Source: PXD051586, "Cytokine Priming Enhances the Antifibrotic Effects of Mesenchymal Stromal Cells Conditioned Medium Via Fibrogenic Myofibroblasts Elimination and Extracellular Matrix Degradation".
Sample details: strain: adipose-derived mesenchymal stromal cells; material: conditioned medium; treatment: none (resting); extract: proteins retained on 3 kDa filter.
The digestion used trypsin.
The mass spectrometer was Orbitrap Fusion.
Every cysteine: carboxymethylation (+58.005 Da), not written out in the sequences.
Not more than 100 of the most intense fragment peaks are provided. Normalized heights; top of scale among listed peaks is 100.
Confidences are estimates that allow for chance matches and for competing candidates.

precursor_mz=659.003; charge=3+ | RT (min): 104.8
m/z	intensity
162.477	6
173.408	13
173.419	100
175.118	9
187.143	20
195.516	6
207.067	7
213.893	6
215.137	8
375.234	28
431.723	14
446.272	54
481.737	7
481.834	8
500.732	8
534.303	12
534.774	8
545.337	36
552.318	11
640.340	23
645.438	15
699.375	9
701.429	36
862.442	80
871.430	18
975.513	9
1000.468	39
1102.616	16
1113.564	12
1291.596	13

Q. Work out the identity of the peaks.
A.
ion	m/z
y1	175.118
int(TL-CO)	187.143
int(TL)	215.137
y3	375.234
y7++	431.723
y4	446.272
b9++	500.732
b5-H2O	534.303
y5	545.337
b5	552.318
b6	699.375
y6	701.429
y7	862.442
b8	871.430
y8	975.513
b9	1000.468
b10	1113.564

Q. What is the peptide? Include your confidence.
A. SLHTLFGDELCK[Formyl]VASLR
Reliability: 90%

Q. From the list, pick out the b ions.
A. b5, b6, b8, b9 and b10.

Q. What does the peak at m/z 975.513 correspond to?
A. What appears at m/z 975.513 is y8, namely the last 8 residues (LCKVASLR), charge 1+.

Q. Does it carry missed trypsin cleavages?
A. No, none.

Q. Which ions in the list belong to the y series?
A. y1, y3, y4, y5, y6, y7 and y8.